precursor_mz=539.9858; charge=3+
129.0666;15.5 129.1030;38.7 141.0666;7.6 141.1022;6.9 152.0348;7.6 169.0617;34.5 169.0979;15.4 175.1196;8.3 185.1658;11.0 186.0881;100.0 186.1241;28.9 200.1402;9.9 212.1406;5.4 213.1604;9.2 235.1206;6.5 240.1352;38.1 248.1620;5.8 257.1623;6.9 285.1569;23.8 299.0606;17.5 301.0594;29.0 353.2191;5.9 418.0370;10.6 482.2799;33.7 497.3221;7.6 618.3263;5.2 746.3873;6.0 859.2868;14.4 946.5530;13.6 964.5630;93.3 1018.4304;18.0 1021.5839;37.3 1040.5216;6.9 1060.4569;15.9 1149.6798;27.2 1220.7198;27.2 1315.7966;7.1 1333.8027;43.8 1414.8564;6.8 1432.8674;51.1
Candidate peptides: {"GQVLAK[Carbamidomethyl]PGSIKPHTK": 0.65, "GQVLAKPGSIK[Carbamidomethyl]PHTK": 0.10}
The site of the modification is ambiguous.
Precursor neutral mass: 1616.936 Da
Assignments (best match): 248.1620 is y2+ | 482.2799 is y4+ | 964.5630 is y9+ | 1149.6798 is y10+ | 1220.7198 is y11+ | 1333.8027 is y12+ | 1432.8674 is y13+ | 186.0881 is b2+ | 285.1569 is b3+ | 129.1030 is y1-H2O+ | 946.5530 is y9-H2O+ | 1315.7966 is y12-H2O+ | 1414.8564 is y13-H2O+ | 169.0617 is b2-NH3+ | 257.1623 is a3+ | 185.1658 is internal VL-CO | 213.1604 is internal VL | 235.1206 is internal PH

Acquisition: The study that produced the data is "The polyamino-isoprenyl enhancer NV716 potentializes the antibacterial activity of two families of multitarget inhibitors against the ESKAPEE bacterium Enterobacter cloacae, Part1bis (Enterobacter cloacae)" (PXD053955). Taxon: Enterobacter cloacae. Sample details: strain: ATCC 23355; material: cell lysate; extract: streptavidin enrichment of click-labelled proteins. The proteins underwent trypsin digestion. MS instrument: Q Exactive Plus. Charge deconvolution was applied to those fragments whose charge was readable.